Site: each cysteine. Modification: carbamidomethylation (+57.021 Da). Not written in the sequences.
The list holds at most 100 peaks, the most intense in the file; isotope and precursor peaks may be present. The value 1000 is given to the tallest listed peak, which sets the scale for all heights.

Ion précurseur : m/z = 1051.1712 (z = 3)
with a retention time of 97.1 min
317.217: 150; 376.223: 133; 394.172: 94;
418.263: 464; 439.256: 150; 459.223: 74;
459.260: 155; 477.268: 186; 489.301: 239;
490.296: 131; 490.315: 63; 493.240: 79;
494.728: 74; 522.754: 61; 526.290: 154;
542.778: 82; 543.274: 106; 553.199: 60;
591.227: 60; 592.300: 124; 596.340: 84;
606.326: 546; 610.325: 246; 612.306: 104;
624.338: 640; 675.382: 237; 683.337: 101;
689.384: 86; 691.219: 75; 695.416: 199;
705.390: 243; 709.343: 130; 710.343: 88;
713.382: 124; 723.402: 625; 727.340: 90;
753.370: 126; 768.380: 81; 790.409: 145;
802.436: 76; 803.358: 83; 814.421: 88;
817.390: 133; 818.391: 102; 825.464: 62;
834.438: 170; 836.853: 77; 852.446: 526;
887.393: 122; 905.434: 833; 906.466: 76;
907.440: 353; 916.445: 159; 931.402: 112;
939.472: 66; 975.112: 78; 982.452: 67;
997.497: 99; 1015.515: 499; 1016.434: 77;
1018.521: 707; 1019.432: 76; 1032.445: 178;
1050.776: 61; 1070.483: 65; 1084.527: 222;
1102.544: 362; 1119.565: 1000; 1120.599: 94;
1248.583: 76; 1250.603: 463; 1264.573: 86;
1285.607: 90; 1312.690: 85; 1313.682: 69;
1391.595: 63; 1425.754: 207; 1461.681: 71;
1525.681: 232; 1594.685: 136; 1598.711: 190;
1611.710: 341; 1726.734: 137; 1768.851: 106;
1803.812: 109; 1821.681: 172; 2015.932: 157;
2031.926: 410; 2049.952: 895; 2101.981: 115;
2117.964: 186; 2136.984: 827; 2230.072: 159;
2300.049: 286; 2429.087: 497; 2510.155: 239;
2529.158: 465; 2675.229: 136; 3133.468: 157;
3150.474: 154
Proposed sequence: IVYTFVEYSPLLDSCNMTIDDWATIGK - 99%
Mods: only the fixed ones | Theoretical neutral mass: 3150.4930 Da | Stretches of unproven order: I1-Y3, P10-L11, S14-N16, I25-K27
Labelled peaks:
y3 +IGK 317.217
y4 +T 418.263
y5 +A 489.301
y6 +W 675.382
y7 +D 790.409
y8 +D 905.434
y9 +I 1018.521
y10 +T 1119.565
y11 +M 1250.603
y14 +SCN 1611.710
y15 +D 1726.734
y18 +PLL 2049.952
y19 +S 2136.984
y20 +Y 2300.049
y21 +E 2429.087
y22 2+ +V 1264.573
y23 +F 2675.229
b3 +IVY 376.223
b4 +T 477.268
b5 +F 624.338
b6 +V 723.402
b7 +E 852.446
b8 +Y 1015.515
b9 +S 1102.544
b11 +PL 1312.690
b12 +L 1425.754
y14-NH3 1594.685
y18-H2O 2031.926
y22-H2O 2510.155
b4-H2O 459.260
b5-H2O 606.326
b6-H2O 705.390
b7-H2O 834.438
b8-H2O 997.497
b9-H2O 1084.527
a5 596.340
internal-PLLD 439.256

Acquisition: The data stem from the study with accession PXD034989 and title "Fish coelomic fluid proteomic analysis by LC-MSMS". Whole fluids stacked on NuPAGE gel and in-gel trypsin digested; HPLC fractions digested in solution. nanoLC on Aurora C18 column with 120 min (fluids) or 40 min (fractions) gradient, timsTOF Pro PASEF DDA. Peptides were generated by digestion with trypsin. These spectra were measured on timsTOF Pro.